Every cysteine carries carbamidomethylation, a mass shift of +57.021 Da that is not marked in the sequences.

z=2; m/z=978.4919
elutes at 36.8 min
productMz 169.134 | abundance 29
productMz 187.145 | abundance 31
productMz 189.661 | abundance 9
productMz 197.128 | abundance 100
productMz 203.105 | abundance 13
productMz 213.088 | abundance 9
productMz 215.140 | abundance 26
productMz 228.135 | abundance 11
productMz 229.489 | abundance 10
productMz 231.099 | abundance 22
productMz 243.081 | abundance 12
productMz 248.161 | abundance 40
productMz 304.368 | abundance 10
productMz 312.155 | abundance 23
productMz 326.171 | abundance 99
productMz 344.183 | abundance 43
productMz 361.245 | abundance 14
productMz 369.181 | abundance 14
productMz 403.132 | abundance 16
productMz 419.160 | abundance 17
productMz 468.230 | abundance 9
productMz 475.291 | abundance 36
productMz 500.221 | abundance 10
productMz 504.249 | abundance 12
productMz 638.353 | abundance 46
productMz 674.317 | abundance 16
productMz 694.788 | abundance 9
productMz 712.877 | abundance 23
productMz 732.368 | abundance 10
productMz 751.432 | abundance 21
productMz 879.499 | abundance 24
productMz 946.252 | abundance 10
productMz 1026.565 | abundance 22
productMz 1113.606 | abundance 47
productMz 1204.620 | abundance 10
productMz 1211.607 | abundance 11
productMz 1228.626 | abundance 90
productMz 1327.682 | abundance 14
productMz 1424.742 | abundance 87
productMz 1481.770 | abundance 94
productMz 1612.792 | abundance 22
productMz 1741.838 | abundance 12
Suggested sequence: ITEMGPVDSFQLYNITK, probability 99%
Mods: none; Calculated mass: 1954.9710 Da; Bond coverage: 14 of 16; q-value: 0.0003; Precursor neutral mass: 1954.969 Da; Termini: one end was not made by the enzyme
Annotated peaks: 197.128 is b2-H2O | 326.171 is b3-H2O | 1481.770 is y13 | 1228.626 is y10 | 1424.742 is y12 | 1113.606 is y9 | 638.353 is y5 | 344.183 is b3 | 248.161 is y2 | 475.291 is y4 | 187.145 is a2 | 215.140 is b2 | 879.499 is y7 | 712.877 is y12++ | 312.155 is PVD internal | 1612.792 is y14 | 231.099 is TE internal | 1026.565 is y8 | 751.432 is y6 | 419.160 is TEMG internal | 674.317 is PVDSFQ internal | 361.245 is y3 | 369.181 is GPVD internal | 1327.682 is y11 | 203.105 is TE-CO internal | 1741.838 is y15 | 228.135 is NI internal | 1211.607 is y10-NH3 | 213.088 is TE-H2O internal

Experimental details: Recorded for this sample: organism: Plasmodium falciparum; strain: NF54; extract: streptavidin pull-down of biotinylated proteins; method: nanoLC-MS/MS Orbitrap Exploris 480 DDA positive mode. Digestion was done with trypsin. The method of fragmentation was HCD.